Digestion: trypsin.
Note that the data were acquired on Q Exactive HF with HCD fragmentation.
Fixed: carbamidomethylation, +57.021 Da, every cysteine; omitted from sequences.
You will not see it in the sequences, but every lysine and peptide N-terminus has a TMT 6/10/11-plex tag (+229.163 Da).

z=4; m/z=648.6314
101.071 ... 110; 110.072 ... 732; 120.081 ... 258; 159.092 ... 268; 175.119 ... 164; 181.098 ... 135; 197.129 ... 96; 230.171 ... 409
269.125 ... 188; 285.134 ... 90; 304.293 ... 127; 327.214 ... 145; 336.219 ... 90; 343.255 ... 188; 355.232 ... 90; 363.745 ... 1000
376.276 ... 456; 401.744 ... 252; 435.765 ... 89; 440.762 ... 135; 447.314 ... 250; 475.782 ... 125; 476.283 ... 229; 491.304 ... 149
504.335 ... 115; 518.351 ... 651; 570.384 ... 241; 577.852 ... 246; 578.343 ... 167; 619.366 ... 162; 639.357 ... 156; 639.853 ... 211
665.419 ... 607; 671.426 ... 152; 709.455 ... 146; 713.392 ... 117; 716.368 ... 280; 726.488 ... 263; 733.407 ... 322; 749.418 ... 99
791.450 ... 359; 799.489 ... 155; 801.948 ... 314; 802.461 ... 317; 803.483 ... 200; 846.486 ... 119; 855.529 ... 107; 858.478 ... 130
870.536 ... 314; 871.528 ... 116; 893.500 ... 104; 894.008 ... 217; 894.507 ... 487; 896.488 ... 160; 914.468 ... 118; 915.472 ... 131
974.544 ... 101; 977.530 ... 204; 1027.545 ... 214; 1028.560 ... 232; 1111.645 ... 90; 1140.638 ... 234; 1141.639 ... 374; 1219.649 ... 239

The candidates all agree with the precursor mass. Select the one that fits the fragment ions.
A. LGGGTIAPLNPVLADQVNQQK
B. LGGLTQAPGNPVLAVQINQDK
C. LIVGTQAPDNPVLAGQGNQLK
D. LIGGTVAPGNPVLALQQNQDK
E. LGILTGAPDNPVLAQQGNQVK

B.

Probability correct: 0.99
Annotation: {"376.276": "y1 +K", "491.304": "y2 +D", "619.366": "y3 +Q", "733.407": "y4 +N", "846.486": "y5 +I", "974.544": "y6 +Q", "343.255": "b1 +L", "570.384": "b4 +GGL", "671.426": "b5 +T", "799.489": "b6 +Q", "870.536": "b7 +A", "716.368": "y4-NH3", "101.071": "Imm-Q", "230.171": "cleaved tag"}